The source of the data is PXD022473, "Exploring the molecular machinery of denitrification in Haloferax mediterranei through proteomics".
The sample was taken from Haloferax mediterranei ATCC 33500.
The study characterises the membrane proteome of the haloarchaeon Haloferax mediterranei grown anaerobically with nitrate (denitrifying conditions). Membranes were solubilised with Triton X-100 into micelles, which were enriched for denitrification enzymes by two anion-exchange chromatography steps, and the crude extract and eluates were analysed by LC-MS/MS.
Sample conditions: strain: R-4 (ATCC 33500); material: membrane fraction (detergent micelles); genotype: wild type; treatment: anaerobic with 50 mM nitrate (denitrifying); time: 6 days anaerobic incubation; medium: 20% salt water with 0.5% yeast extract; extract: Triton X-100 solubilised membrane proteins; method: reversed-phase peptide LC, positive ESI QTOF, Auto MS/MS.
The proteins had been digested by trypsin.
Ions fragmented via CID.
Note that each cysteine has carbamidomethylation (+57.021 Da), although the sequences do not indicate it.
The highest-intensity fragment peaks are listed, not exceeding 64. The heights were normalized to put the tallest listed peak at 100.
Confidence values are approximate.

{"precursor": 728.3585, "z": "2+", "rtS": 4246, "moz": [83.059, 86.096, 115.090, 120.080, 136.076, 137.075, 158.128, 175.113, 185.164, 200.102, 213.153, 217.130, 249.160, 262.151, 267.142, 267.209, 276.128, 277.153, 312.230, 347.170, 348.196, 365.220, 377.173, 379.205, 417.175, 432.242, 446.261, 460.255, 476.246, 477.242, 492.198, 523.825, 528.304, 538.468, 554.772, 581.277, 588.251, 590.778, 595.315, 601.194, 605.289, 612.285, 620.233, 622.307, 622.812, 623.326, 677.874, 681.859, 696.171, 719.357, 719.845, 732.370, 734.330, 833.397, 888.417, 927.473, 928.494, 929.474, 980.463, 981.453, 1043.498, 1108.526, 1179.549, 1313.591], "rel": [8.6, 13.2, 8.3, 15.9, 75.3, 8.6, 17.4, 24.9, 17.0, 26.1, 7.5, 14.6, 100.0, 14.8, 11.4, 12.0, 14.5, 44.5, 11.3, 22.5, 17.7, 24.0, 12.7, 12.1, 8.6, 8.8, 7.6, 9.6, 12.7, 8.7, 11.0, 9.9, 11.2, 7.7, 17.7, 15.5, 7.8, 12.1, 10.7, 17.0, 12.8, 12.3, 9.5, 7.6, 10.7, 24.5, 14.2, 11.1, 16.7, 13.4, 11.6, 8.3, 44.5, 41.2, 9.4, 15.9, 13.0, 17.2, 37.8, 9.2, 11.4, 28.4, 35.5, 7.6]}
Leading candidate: YLAQFVELDDSR
Posterior probability: 0.99
PTMs: none | Elemental formula: C65H98N16O22 | Monoisotopic mass: 1454.7042 Da | Precursor mass error: -1.2 ppm | Bonds covered: 9 of 11 | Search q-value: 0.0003 | Organism: Haloferax mediterranei | Precursor neutral mass: 1454.702 Da | Order not fixed by the main ion series: Y1-L2, S11-R12
Fragment annotation:
- immonium L/I, 86.10
- immonium F, 120.08
- immonium Y, 136.08
- int AQ, 200.10
- a2, 249.16
- y2, 262.15
- b2, 277.15
- int AQF, 347.17
- b3, 348.20
- y3, 377.17
- int LAQF, 460.26
- b4, 476.25
- y4, 492.20
- y9^2, 554.77
- y10-18^2, 581.28
- y5, 605.29
- b5, 623.33
- p-18^2, 719.36
- p-17^2, 719.85
- y6, 734.33
- y7, 833.40
- y8, 980.46
- y9, 1108.53
- y10, 1179.55